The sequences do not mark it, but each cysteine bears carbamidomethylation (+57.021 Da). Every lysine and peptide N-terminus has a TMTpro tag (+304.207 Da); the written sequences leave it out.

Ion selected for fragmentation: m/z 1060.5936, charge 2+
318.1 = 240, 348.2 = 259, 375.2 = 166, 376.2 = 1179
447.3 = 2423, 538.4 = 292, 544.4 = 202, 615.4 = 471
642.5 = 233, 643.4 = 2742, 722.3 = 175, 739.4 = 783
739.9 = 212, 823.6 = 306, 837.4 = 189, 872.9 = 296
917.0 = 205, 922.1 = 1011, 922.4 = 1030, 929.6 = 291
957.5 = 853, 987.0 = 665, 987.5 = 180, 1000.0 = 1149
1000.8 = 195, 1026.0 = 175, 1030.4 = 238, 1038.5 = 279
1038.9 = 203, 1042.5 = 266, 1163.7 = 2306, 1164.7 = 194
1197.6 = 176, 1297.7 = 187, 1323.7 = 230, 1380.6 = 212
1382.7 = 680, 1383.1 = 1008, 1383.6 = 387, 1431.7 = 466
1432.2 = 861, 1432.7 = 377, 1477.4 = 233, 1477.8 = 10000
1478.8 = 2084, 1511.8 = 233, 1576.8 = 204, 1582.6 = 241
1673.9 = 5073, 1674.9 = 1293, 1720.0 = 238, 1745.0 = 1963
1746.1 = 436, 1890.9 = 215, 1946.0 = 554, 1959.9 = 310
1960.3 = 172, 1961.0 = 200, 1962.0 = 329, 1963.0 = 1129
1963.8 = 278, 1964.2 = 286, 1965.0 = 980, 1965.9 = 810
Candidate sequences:
  AAPVPGCPGWTLAHLLR (0.99)
Modified residues: only the fixed ones
Precursor error: +1.9 ppm
Intensity explained: 69%
Cleavages seen: 12 of 16
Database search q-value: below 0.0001
From protein: Mycothiol-dependent maleylpyruvate isomerase metal-binding domain-containing protein (KY5_7816, A0A291QMW9)
Protein's organism: Streptomyces formicae
Order not shown by the fragments: P5-G6, P8-W10, T11-L12
Peak identities: 348.2 (a1) | 376.2 (b1) | 447.3 (b2) | 538.4 (y4) | 544.4 (b3) | 615.4 (a4) | 643.4 (b4) | 739.4 (y13(2+)) | 823.6 (y7) | 872.9 (y16(2+)) | 917.0 (b15(2+)) | 929.6 (a7) | 957.5 (b7) | 1163.7 (y10) | 1164.7 (y10 isotope) | 1297.7 (b10) | 1323.7 (y11) | 1477.8 (y13) | 1478.8 (y13 isotope) | 1511.8 (b12) | 1576.8 (y14) | 1673.9 (y15) | 1674.9 (y15 isotope) | 1720.0 (b14) | 1745.0 (y16) | 1746.1 (y16 isotope) | 1946.0 (b16)

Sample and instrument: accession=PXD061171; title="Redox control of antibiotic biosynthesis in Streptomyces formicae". This sample is of Streptomyces formicae origin. Experimental condition: material: whole-cell biomass; medium: SFM agar; time: 5 days growth. The peptides result from digestion with trypsin. MS2 spectra: CID, acquired on Orbitrap Eclipse. Fragment m/z values are accurate only to about 0.5.